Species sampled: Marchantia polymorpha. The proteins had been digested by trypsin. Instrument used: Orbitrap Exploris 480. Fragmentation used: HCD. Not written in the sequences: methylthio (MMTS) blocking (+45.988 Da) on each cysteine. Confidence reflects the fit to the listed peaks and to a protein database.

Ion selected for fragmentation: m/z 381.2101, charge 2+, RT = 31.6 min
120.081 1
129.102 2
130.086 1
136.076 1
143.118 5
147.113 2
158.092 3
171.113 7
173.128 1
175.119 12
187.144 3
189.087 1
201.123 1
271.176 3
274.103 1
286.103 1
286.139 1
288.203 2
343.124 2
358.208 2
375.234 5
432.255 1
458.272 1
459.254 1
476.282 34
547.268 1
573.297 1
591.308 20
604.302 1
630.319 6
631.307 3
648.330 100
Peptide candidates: {"IGDTSLR": 0.99}
Formula: C31H56N10O12; Monoisotopic mass: 760.4079 Da; Explained intensity: 93%; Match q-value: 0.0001; Protein's organism: Marchantia polymorpha; Neutral mass: 760.406 Da
Fragment assignments:
120.081 1 none
129.102 2 none
130.086 1 none
136.076 1 none
143.118 5 a2
147.113 2 none
158.092 3 y1-NH3
171.113 7 b2
173.128 1 internal SL-CO
175.119 12 y1
187.144 3 none
189.087 1 internal TS
201.123 1 internal SL
271.176 3 y2-NH3
274.103 1 internal GDT
286.103 1 none
286.139 1 b3
288.203 2 y2
343.124 2 none
358.208 2 y3-NH3
375.234 5 y3
432.255 1 none
458.272 1 y4-H2O
459.254 1 y4-NH3
476.282 34 y4
547.268 1 none
573.297 1 y5-H2O
591.308 20 y5
604.302 1 none
630.319 6 y6-H2O
631.307 3 y6-NH3
648.330 100 y6